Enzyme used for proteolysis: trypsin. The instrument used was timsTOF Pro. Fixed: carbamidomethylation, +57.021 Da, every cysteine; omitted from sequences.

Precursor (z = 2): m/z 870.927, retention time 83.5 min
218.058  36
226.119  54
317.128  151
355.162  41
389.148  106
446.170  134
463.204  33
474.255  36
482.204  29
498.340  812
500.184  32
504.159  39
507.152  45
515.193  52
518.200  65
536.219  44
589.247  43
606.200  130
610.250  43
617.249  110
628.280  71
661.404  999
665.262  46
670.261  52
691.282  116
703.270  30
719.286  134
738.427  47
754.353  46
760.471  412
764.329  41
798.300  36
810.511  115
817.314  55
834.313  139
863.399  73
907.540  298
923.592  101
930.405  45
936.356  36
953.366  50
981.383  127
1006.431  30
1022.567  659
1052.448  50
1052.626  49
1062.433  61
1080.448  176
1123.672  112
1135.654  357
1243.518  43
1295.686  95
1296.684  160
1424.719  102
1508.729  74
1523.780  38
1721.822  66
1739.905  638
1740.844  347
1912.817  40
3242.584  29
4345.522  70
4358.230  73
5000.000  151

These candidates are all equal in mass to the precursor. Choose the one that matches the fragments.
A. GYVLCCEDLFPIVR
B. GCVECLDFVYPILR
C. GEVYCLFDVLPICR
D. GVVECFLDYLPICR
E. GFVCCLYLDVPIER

Answer B: GCVECLDFVYPILR.

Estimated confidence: high, 99%
Fragment annotation:
498.340 y4
661.404 y5
760.471 y6
907.540 y7
1022.567 y8
1135.654 y9
1295.686 y10
1424.719 y11
1523.780 y12
218.058 b2
317.128 b3
446.170 b4
606.200 b5
719.286 b6
834.313 b7
981.383 b8
1080.448 b9
1243.518 b10
1062.433 b9-H2O
1052.448 a9
1740.844 p
389.148 int CVE
536.219 int CLDF